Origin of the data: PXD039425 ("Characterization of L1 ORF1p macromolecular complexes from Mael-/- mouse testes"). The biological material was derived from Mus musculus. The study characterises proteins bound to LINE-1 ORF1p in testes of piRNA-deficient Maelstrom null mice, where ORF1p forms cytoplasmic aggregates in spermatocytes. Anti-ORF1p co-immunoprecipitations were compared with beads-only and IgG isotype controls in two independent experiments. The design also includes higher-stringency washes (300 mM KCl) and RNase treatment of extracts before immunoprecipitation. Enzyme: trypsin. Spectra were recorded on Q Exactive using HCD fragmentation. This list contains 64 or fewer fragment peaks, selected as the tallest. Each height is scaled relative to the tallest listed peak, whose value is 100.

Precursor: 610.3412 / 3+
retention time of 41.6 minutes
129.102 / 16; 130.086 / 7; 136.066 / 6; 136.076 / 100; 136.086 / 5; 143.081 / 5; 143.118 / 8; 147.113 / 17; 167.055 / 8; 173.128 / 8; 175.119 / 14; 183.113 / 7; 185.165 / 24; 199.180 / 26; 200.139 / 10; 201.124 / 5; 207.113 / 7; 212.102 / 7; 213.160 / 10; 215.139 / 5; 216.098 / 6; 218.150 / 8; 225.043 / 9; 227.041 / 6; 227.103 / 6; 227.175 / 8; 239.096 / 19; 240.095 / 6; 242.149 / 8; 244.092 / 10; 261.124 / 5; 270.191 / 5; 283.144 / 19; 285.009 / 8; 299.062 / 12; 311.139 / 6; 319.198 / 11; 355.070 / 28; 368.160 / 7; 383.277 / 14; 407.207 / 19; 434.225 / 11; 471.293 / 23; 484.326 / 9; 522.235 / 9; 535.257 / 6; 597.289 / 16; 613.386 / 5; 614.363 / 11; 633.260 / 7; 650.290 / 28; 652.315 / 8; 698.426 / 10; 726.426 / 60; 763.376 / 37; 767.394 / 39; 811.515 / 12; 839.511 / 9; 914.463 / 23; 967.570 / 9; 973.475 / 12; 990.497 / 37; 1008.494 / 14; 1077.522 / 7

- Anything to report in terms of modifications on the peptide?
  No modification to report.

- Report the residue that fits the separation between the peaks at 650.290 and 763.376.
  With a residue mass of 113.084, leucine or isoleucine (L/I) matches the gap of 113.086.

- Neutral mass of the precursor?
  That works out to 1828.002 Da: (m/z − 1.00728) × 3.

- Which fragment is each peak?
  175.12	y1
407.21	y3
522.24	y4
650.29	y5
763.38	y6
990.50	y8
270.19	b2
383.28	b3
484.33	b4
726.43	b6
839.51	b7
967.57	b8
633.26	y5-NH3
973.48	y8-NH3
698.43	a6
811.52	a7

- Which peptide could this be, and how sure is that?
  RILTQNIQVIQDTMR 0.99